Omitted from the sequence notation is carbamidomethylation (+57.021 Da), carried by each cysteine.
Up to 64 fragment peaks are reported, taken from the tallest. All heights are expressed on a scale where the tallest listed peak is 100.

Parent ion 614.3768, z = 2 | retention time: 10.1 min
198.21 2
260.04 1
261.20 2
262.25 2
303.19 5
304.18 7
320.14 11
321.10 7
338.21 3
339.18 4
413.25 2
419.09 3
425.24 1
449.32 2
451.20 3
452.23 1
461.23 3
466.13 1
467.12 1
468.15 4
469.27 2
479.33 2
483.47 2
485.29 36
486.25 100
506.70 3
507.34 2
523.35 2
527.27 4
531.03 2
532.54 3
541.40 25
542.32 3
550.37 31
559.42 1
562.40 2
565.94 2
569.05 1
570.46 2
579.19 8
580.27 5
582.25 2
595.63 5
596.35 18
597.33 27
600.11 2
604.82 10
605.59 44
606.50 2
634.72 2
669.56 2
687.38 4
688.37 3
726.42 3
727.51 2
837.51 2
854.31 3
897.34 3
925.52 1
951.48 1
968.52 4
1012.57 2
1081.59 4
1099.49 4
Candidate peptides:
  KSSAQGKPLALK - very strong
Mods: none; Theoretical neutral mass: 1226.7347 Da; Matched intensity: 23%; Cleavages seen: 7 of 11; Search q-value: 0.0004; Protein: Ran GTPase-activating protein 1 (RANGAP1, P46060); Location: 172-183; Organism: Homo sapiens; Observed mass: 1226.739 Da
Ion assignments: {"303.19": "b3", "506.70": "y10^2+", "523.35": "y5-H2O", "550.37": "y11^2+", "605.59": "prec-H2O^2+", "687.38": "b7", "726.42": "y7", "727.51": "y7 isotope", "897.34": "b9", "968.52": "b10", "1099.49": "y11"}

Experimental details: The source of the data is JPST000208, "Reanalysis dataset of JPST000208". The biological material was derived from Homo sapiens. Protease used: trypsin. The instrument was LTQ Orbitrap Velos. Low-resolution MS/MS; allow 0.5 m/z on fragment masses.